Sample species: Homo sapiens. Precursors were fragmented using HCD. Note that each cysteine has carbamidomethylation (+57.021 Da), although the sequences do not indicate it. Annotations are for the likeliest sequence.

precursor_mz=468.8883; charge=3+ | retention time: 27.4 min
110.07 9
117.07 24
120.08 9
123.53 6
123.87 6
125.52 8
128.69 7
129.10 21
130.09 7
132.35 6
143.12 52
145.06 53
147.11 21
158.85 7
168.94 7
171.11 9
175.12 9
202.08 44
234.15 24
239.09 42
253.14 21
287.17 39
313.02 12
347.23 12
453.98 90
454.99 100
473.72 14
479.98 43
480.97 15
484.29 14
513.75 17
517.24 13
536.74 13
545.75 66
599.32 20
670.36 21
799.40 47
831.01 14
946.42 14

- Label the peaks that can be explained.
  147.11 -> y1; 234.15 -> y2; 347.23 -> y3; 484.29 -> y4; 599.32 -> y5; 670.36 -> y6; 799.40 -> y7; 473.72 -> y8++; 517.24 -> y9++; 545.75 -> y10++; 145.06 -> b2; 202.08 -> b3; 129.10 -> y1-H2O; 130.09 -> y1-NH3; 513.75 -> y10-CH4SO++; 536.74 -> y10-H2O++; 117.07 -> a2; 143.12 -> internal-GI-CO; 171.11 -> internal-GI; 110.07 -> imm(H)

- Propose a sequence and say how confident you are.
  #1 SGGIGSM[Oxidation]EADHISK: 99%

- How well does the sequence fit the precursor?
  Theoretical m/z = 468.8856, thus error = +5.7 ppm.

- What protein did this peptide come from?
  Phosphoribosylformylglycinamidine synthase (PFAS, O15067), residues 427 to 440.